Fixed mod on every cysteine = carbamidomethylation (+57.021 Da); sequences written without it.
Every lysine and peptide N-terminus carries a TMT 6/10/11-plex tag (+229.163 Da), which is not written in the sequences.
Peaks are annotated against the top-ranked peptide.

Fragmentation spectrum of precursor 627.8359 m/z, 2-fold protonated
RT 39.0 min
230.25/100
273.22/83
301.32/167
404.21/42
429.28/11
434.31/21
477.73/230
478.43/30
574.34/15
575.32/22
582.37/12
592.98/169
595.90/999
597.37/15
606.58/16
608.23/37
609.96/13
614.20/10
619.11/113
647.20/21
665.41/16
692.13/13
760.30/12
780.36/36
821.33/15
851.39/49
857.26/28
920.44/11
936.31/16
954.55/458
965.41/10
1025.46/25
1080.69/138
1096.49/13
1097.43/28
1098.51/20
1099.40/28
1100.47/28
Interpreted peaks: y3 +NDR (404.21), y6 +GGE (647.20), y8 +PL (857.26), y9 +P (954.55), y9(2+) (477.73), b1 +A (301.32), b4 +PPL (608.23), b5 +G (665.41), b7 +GE (851.39), b9 +ND (1080.69), a1 (273.22), precursor-H2O(2+) (619.11)
Suggested sequence: APPLGGENDR
Estimated confidence: 0.99
Mods: only the fixed ones; Monoisotopic mass: 1253.6567 Da; Matched intensity: 45%; Cleavages seen: 6 of 9; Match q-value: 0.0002; Protein's organism: Mus musculus; Measured neutral mass: 1253.657 Da; Residues the ladder does not order: P3-L4, G6-E7, N8-D9

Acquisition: The sample derives from Mus musculus. Protease for the digest: trypsin. Fragmentation was carried out by CID. Low-resolution MS/MS; allow 0.5 m/z on fragment masses.